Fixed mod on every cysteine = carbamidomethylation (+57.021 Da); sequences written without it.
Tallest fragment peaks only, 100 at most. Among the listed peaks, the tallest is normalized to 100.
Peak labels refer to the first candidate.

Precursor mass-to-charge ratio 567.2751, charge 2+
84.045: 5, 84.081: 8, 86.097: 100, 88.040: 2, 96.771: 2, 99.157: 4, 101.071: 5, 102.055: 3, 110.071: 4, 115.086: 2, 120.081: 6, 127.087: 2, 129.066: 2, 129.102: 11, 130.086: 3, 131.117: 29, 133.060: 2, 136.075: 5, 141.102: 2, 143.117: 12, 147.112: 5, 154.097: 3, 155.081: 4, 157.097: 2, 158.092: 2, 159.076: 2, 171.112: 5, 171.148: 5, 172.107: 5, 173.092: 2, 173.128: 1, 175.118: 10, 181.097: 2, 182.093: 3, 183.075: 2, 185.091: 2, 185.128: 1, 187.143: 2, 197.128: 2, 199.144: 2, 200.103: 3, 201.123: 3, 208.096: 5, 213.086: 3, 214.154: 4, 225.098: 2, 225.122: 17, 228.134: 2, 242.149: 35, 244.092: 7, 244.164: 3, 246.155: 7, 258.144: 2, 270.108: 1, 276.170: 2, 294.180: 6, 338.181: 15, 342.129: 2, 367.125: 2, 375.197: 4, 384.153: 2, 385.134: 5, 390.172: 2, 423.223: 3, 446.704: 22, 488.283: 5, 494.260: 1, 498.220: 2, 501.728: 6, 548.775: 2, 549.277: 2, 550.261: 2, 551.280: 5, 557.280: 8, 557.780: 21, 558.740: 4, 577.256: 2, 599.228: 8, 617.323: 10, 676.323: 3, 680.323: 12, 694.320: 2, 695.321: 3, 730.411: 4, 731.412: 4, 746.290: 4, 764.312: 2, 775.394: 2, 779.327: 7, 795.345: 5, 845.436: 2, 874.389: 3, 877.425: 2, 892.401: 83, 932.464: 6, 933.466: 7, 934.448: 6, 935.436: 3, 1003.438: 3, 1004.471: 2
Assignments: 86.097 -> L/I immonium; 892.401 -> y8; 242.149 -> b2; 446.704 -> y8++; 225.122 -> b2-NH3; 680.323 -> y6; 129.102 -> y1-H2O; 599.228 -> internal PDEGAE; 84.081 -> K-NH3 immonium; 501.728 -> y9-H2O++; 120.081 -> F immonium; 294.180 -> y2; 101.071 -> Q immonium; 551.280 -> y5; 147.112 -> y1; 795.345 -> y7; 84.045 -> E-H2O immonium; 214.154 -> a2; 1003.438 -> y9-NH3; 102.055 -> E immonium; 874.389 -> y8-H2O; 130.086 -> y1-NH3; 213.086 -> internal PD; 423.223 -> y3; 185.091 -> internal PD-CO; 342.129 -> internal PDE; 88.040 -> D immonium; 129.066 -> internal GA; 276.170 -> y2-H2O; 494.260 -> y4
Proposed peptides:
#1 IQPDEGAEFK	0.99
Error: -3.9 ppm; Matched intensity: 56%; Cleavages seen: 8 of 9; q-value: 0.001; Residues whose order the peaks leave open: I1-Q2

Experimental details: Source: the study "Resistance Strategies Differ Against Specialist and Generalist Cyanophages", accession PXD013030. The sample: organism: Synechococcus; treatment: cyanophage infection. Proteins were cut into peptides with trypsin. Acquisition details: instrument Q Exactive, fragmentation HCD.